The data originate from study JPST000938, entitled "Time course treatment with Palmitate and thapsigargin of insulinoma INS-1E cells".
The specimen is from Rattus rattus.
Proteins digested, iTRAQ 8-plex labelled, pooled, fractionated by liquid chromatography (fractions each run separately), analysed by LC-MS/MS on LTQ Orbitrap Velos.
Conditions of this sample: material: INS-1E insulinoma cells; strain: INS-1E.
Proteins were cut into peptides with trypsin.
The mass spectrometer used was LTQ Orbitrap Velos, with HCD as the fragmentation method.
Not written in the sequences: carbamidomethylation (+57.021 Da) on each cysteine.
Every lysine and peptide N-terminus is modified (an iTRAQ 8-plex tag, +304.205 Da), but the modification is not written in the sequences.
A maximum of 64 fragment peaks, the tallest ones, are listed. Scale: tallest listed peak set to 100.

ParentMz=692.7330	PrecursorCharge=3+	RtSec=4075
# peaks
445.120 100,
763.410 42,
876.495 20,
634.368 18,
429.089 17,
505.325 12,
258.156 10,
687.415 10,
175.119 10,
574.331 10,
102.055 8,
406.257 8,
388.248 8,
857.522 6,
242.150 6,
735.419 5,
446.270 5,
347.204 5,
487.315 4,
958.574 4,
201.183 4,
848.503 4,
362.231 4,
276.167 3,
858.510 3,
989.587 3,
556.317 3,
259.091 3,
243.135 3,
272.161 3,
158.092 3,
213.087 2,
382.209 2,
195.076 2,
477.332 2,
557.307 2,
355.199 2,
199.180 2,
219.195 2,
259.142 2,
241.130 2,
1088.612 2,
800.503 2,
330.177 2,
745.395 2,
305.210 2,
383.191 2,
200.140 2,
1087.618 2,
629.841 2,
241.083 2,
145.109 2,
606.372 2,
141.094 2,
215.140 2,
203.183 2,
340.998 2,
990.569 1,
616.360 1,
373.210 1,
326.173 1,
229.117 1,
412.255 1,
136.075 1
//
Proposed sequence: TVEELLETGLIQVATR (prob. 99%)
Modified residues: only the fixed ones
Chemical formula: C84[13C]7H158N23[15N]O30
Precursor error: -0.4 ppm
Matched intensity: 59%
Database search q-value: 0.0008
Protein: Kinectin 1 (Ktn1, A0A8I6A4W2)
Location: 748-763
Order taken from the database: none
Ion assignments: {"175.119": "y1 +R", "276.167": "y2 +T", "347.204": "y3 +A", "446.270": "y4 +V", "574.331": "y5 +Q", "687.415": "y6 +I", "800.503": "y7 +L", "857.522": "y8 +G", "958.574": "y9 +T", "1087.618": "y10 +E", "406.257": "b1 +T", "505.325": "b2 +V", "634.368": "b3 +E", "763.410": "b4 +E", "876.495": "b5 +L", "989.587": "b6 +L", "158.092": "y1-NH3", "258.156": "y2-H2O", "259.142": "y2-NH3", "330.177": "y3-NH3", "556.317": "y5-H2O", "557.307": "y5-NH3", "487.315": "b2-H2O", "616.360": "b3-H2O", "745.395": "b4-H2O", "858.510": "b5-H2O", "477.332": "a2", "606.372": "a3", "735.419": "a4", "848.503": "a5", "215.140": "internal EL-CO", "229.117": "internal VE", "241.083": "internal EE-H2O", "242.150": "internal IQ", "243.135": "internal EL", "259.091": "internal EE", "272.161": "internal TGL", "412.255": "internal GLIQ", "102.055": "imm E", "305.210": "intact tag", "1088.612": "y10 13C"}